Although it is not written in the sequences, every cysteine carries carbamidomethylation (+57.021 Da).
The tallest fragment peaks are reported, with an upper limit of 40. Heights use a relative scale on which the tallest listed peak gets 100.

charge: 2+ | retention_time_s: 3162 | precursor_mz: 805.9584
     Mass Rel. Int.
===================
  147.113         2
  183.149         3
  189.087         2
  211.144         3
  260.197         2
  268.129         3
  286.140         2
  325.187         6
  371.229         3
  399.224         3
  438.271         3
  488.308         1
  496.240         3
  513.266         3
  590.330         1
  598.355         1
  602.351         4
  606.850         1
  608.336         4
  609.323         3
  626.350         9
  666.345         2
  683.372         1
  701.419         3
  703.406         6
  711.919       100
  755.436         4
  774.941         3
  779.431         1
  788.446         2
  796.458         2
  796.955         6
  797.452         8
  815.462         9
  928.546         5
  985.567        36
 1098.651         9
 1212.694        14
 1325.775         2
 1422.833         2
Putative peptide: TSPINLGLNVNDLLK (confidence 99%)
PTMs: none | Molecular formula: C71H123N19O23 | Precursor mass error: -1.0 ppm | Bond coverage: 13 of 14 | Order taken from the database: D12-L13
Fragment annotation: y1 = 147.113, int(PI-CO) = 183.149, b2 = 189.087, int(PI) = 211.144, y2 = 260.197, b3-H2O = 268.129, b3 = 286.140, int(PIN) = 325.187, a4 = 371.229, b4 = 399.224, int(PINL) = 438.271, y4 = 488.308, b5-NH3 = 496.240, b5 = 513.266, a6 = 598.355, y5 = 602.351, y11^2+ = 606.850, b6-H2O = 608.336, b6-NH3 = 609.323, b6 = 626.350, b7-NH3 = 666.345, b7 = 683.372, y6 = 701.419, y13-NH3^2+ = 703.406, y13^2+ = 711.919, y14^2+ = 755.436, b8-NH3 = 779.431, b8 = 796.458, precursor-H2O^2+ = 796.955, precursor-NH3^2+ = 797.452, y7 = 815.462, y8 = 928.546, y9 = 985.567, y10 = 1098.651, y11 = 1212.694, y12 = 1325.775, y13 = 1422.833

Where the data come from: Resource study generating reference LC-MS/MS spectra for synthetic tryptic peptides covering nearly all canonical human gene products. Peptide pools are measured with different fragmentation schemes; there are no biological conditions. Sample conditions: run type: standard. Fragmentation method: HCD. Sample: chemically synthesised peptides.